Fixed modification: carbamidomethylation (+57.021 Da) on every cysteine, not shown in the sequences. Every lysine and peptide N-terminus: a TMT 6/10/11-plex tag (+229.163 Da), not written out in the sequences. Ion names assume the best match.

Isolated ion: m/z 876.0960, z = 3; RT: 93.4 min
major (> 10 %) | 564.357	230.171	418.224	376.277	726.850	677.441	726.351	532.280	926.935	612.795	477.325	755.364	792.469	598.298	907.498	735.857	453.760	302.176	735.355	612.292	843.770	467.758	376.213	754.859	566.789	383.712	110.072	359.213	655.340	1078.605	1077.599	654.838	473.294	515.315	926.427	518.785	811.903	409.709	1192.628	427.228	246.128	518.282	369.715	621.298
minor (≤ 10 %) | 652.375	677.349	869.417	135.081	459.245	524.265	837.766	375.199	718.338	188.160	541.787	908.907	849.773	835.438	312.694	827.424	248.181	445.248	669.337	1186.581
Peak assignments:
564.357	y3
230.171	cleaved tag
418.224	b5-H3PO4++
376.277	y1
726.850	b10-H3PO4++ isotope
677.441	y4
726.351	b10-H3PO4++
532.280	b7-H3PO4++
477.325	y2
755.364	b11-H3PO4++ isotope
792.469	y5
907.498	y6
612.292	b8-H3PO4++
467.758	b6-H3PO4++
754.859	b11-H3PO4++
383.712	b4++
110.072	imm(H)
359.213	b1
1078.605	y8 isotope
1077.599	y8
515.315	b2
926.427	b14-H3PO4++
1192.628	y9
652.375	b3
375.199	b4-NH3++
908.907	b13-H2O++
835.438	b5-H3PO4
445.248	y6-H2O++
Proposed peptides:
1. ERHNS[Phospho]VECLDGLDDISTK, confident
Calculated mass: 2625.2511 Da
Share of listed intensity explained: 62%
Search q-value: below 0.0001
Source protein: G protein-activated inward rectifier potassium channel 1 (Kcnj3, P63250)
Position in protein: 381-398
Species: Mus musculus

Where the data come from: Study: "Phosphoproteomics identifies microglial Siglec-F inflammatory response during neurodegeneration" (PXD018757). Species: Mus musculus. Sample conditions: method: TMT labelled, phosphopeptide enrichment, LC-MS/MS. Peptides were generated by digestion with trypsin. The data were collected using HCD fragmentation.